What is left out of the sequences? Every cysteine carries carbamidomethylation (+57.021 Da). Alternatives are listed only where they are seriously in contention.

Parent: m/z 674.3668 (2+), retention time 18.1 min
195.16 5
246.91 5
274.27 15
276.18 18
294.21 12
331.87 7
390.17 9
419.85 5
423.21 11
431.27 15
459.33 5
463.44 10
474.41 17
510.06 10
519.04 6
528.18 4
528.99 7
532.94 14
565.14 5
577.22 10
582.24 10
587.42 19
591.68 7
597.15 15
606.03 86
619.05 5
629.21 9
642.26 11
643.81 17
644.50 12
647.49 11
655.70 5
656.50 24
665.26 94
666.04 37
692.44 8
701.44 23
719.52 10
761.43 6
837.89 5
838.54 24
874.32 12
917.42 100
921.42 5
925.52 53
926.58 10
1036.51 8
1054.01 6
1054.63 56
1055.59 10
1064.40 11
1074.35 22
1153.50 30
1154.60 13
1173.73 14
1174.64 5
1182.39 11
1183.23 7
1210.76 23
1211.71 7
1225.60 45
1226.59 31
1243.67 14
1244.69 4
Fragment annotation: 274.27 is y2 +VR | 474.41 is y4 +SL | 587.42 is y5 +I | 701.44 is y6 +N | 838.54 is y7 +H | 419.85 is y7(2+) | 925.52 is y8 +S | 463.44 is y8(2+) | 1054.63 is y9 +E | 1153.50 is y10 +V | 1210.76 is y11 +G | 606.03 is y11(2+) | 195.16 is b2 +HG | 294.21 is b3 +V | 423.21 is b4 +E | 761.43 is b7 +SHN | 874.32 is b8 +I | 1173.73 is b11 +SLV | 1036.51 is y9-18 | 276.18 is b3-18 | 665.26 is prec-18(2+) | 926.58 is y8+i | 1055.59 is y9+i | 1154.60 is y10+i | 1174.64 is b11+i | 1211.71 is y11+i
Proposed peptide: HGVESHNISLVR
Probability: 90%
Modifications: none
Mass error: +10.0 ppm
Bonds covered: 10 of 11
Protein: 6,7-dimethyl-8-ribityllumazine synthase (ribH, A0A136WC17)
Protein positions: 41-52
Protein's organism: Anaerotignum neopropionicum
Measured neutral mass: 1346.719 Da

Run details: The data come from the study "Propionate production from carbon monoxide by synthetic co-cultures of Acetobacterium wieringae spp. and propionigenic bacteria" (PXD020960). The study's record names Acetobacterium wieringae and Anaerotignum neopropionicum DSM 3847. The sample was digested using trypsin. Run on LTQ Orbitrap, fragmented with CID. Low-resolution MS/MS; allow 0.5 m/z on fragment masses.